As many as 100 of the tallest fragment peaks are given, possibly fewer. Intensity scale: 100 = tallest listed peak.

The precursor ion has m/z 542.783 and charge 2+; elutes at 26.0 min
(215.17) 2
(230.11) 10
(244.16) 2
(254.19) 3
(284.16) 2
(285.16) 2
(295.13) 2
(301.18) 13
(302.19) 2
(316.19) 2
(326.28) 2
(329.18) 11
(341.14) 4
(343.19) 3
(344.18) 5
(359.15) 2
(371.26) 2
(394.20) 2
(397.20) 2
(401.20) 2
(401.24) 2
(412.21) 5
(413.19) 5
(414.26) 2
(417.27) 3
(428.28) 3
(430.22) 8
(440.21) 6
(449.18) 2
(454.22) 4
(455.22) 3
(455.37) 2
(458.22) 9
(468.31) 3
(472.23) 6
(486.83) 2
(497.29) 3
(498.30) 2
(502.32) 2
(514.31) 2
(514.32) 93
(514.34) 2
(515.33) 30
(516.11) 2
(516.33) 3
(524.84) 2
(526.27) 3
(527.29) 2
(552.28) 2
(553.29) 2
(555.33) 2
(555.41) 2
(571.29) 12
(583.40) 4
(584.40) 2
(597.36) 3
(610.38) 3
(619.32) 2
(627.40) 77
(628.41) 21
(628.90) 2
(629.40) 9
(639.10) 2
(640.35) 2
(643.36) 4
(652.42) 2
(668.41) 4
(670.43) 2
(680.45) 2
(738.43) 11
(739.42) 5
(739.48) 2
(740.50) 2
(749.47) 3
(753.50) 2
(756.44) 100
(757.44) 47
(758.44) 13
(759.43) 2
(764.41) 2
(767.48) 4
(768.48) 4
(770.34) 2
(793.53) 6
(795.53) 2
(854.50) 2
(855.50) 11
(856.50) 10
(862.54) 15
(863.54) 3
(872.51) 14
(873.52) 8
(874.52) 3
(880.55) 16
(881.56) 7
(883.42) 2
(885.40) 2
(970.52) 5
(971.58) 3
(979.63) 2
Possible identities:
* GGDVELPREL (99%)
Modifications: none
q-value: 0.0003
From protein: Complexin-3 (CPLX3, Q8WVH0)
Residues: 96-105
Species: Homo sapiens
Observed mass: 1083.551 Da
Cleavage: one end was not made by the enzyme
Order taken from the database: R8-L10
Peak labels:
| m/z | ion |
|---|---|
| 230.11 | b3 |
| 301.18 | a4 |
| 329.18 | b4 |
| 417.27 | y3 |
| 428.28 | y7^2 |
| 430.22 | a5 |
| 440.21 | b5-H2O |
| 458.22 | b5 |
| 497.29 | y4-NH3 |
| 514.32 | y4 |
| 553.29 | b6-H2O |
| 571.29 | b6 |
| 610.38 | y5-NH3 |
| 627.40 | y5 |
| 628.41 | y5 isotope |
| 668.41 | b7 |
| 738.43 | y6-H2O |
| 756.44 | y6 |
| 757.44 | y6 isotope |
| 855.50 | y7 |
| 970.52 | y8 |
| 971.58 | y8 isotope |

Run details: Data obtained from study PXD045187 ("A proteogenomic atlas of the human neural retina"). The sample derives from Homo sapiens. Experimental condition: material: neural retina; clinical group: healthy (no visual impairment). enzyme=chymotrypsin. Spectra were acquired on timsTOF Pro 2. Fragment tolerance: 0.5 m/z.